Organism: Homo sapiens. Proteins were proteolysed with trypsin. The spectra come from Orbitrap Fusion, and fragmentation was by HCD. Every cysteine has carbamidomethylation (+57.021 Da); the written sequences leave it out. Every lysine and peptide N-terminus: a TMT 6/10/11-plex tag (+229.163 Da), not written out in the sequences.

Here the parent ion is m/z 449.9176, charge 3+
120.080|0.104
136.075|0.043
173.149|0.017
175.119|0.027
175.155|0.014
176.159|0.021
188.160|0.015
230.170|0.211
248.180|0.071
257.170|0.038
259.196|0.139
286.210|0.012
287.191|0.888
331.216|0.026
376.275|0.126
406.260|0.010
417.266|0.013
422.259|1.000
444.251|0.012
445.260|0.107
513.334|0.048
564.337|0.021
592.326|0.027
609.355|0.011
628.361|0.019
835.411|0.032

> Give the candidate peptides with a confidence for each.
TNFQN[Deamidated]HK (almost certain)

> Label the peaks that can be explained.
immonium F = 120.080, tag ion = 230.170, y2²⁺ = 257.170, b1 = 331.216, y1 = 376.275, a2 = 417.266, b2 = 445.260, y2 = 513.334, a3 = 564.337, b3 = 592.326, y3 = 628.361, b5 = 835.411

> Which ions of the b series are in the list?
b1, b2, b3 and b5.

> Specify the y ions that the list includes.
y1, y2 and y3.